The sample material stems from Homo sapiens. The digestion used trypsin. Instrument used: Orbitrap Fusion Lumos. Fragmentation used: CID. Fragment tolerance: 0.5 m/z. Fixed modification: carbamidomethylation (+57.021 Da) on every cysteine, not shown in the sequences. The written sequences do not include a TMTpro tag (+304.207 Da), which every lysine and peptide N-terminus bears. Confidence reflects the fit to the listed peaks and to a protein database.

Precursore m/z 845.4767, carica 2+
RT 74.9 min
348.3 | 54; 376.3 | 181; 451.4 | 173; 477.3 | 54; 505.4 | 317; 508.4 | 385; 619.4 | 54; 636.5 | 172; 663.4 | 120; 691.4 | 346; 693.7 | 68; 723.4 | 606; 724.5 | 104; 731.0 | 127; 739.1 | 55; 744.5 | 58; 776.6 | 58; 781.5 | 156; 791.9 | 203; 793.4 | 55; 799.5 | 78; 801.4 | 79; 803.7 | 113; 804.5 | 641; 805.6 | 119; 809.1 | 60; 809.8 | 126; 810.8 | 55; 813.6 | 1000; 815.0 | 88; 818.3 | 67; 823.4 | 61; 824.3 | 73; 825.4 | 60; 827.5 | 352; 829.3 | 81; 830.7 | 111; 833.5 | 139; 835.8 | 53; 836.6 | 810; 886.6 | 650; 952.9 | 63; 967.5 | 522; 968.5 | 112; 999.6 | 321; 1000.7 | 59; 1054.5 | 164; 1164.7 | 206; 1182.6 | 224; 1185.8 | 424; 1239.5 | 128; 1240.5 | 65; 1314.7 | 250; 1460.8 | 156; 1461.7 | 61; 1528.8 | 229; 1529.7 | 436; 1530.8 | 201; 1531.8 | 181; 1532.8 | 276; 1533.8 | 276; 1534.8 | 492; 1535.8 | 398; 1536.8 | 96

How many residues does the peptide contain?
It has 9 residues.

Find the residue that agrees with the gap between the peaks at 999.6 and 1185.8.
The match is tryptophan (W): gap 186.2, residue mass 186.1.

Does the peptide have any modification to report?
No.

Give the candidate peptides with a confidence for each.
AEWLYSQGK [confident]

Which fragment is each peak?
y1 = 451.4, y2 = 508.4, y3 = 636.5, y4 = 723.4, y5 = 886.6, y6 = 999.6, y7 = 1185.8, y8 = 1314.7, b1 = 376.3, b2 = 505.4, b3 = 691.4, b4 = 804.5, b5 = 967.5, b6 = 1054.5, b7 = 1182.6, b8 = 1239.5, y3-NH3 = 619.4, b7-H2O = 1164.7, a1 = 348.3, a2 = 477.3, a3 = 663.4, p-H2O++ = 836.6, y4 iso1 = 724.5, b4 iso1 = 805.6, b5 iso1 = 968.5, y6 iso1 = 1000.7, b8 iso1 = 1240.5

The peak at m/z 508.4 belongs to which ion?
m/z 508.4 is labelled y2, which refers to the last 2 residues (GK), charge 1+.